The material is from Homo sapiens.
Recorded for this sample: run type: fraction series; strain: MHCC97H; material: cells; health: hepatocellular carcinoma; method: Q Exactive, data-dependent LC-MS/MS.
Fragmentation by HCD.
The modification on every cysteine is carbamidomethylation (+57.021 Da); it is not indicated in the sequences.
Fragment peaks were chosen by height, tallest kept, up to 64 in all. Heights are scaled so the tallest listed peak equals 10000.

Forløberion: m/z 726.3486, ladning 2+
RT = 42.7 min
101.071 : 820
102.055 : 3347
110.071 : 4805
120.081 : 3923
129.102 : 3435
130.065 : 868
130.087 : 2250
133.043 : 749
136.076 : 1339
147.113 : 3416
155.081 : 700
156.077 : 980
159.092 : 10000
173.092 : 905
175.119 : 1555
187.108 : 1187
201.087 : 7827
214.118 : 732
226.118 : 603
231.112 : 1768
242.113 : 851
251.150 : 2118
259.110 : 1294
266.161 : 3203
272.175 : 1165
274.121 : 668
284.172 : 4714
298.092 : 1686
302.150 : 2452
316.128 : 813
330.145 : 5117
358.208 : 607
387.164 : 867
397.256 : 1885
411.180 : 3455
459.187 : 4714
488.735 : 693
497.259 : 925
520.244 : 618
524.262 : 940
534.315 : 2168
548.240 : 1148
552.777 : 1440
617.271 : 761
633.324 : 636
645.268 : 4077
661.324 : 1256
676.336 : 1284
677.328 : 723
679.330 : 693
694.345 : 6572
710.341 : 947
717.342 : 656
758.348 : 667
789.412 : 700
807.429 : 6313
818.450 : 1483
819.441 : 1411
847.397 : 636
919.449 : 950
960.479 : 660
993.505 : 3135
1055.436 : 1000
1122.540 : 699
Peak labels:
y1+ +K: 147.113
y2+ +H: 284.172
y3+ +L: 397.256
y4+ +H: 534.315
y5+ +C: 694.345
y6+ +I: 807.429
y7+ +W: 993.505
y7++: 497.259
y8+ +E: 1122.540
b2+ +[Gln->pyro-Glu]-QF: 259.110
b3+ +A: 330.145
b4+ +E: 459.187
b5+ +W: 645.268
b6+ +I: 758.348
b8+ +CH: 1055.436
y1-H2O+: 129.102
y1-NH3+: 130.087
y2-H2O+: 266.161
y8-H2O++: 552.777
a2+: 231.112
a3+: 302.150
a5+: 617.271
p-H2O++: 717.342
int AE-CO: 173.092
int AE: 201.087
int HL: 251.150
int IC: 274.121
int EW: 316.128
int AEW: 387.164
int ICH: 411.180
int ICHL: 524.262
int CHLH: 548.240
imm Q: 101.071
imm E: 102.055
imm H: 110.071
imm F: 120.081
imm C(cam): 133.043
imm W: 159.092
Best candidate: [Gln->pyro-Glu]-QFAEWICHLHK
P(correct): 99%
Lower-ranked matches: none
Mods: cyclisation to pyroglutamate on the N-terminus | Formula: C68H94N18O16S | Monoisotopic mass: 1450.6816 Da | Mass error: +0.7 ppm | Explained intensity: 81% | From protein: Exosome RNA helicase MTR4 (MTREX, P42285) | Protein positions: 291-301